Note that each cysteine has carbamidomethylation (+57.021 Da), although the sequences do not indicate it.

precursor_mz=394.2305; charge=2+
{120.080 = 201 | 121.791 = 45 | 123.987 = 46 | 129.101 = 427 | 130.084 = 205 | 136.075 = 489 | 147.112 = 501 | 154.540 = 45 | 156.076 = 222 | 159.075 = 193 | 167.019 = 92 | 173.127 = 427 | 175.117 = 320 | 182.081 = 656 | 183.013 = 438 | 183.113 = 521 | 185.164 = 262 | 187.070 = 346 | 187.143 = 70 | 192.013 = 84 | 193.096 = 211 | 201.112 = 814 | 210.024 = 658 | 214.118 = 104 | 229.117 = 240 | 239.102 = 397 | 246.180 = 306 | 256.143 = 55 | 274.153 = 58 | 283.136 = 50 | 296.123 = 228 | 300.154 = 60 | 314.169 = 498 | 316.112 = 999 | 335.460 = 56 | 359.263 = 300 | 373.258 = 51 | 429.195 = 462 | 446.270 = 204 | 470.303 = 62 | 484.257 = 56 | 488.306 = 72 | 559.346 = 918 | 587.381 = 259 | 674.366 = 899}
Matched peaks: y1-H2O 129.101; y1-NH3 130.084; y1 147.112; b2 229.117; y2 246.180; b3 300.154; internal-AEL 314.169; internal-DAE 316.112; y3 359.263; b4 429.195; y4 488.306; y5 559.346; y6 674.366
Proposed peptides:
1) LDAELVK 0.99
PTMs: none; Chemical formula: C35H62N8O12; Monoisotopic mass: 786.4487 Da; Share of listed intensity explained: 43%; Bonds covered: 6 of 6; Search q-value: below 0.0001; Observed mass: 786.446 Da

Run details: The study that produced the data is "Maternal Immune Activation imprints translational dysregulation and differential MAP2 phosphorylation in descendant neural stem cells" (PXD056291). Species of origin: Mus musculus. Conditions of this sample: material: neural stem cell line from fetal forebrain. The proteins had been digested by trypsin. The mass spectrometer used for acquisition was Q Exactive.